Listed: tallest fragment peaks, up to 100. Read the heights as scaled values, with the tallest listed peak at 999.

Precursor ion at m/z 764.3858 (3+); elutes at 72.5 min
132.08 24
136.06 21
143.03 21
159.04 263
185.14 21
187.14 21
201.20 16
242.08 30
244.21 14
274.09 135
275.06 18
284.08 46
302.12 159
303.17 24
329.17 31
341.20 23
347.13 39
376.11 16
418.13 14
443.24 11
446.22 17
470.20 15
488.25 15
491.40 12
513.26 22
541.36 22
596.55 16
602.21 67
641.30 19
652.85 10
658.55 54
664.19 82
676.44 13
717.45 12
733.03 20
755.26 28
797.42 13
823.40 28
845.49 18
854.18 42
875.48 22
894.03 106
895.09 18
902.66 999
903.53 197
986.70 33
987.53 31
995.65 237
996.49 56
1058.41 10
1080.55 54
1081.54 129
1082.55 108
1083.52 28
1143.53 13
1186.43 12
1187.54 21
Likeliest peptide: DWWPNQLRVDLLNQHSNR
Posterior probability: 0.99
Mods: none | Chemical formula: C101H151N33O29 | Calculated mass: 2290.1355 Da | Mass error: +0.0 ppm | Explained intensity: 60% | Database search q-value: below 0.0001 | Measured neutral mass: 2290.136 Da
Assignments:
- y15 2+, 902.66
- imm W, 159.04
- y16 2+, 995.65
- b2, 302.12
- a2, 274.09
- y16 3+, 664.19
- y15 3+, 602.21
- b2-H2O, 284.08
- y14 2+, 854.18
- y16-H2O 2+, 986.70
- y6, 755.26
- y4, 513.26

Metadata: Proteins were proteolysed with trypsin. Instrument: Orbitrap Fusion (fragmentation by HCD). Fragment m/z values are accurate only to about 0.5.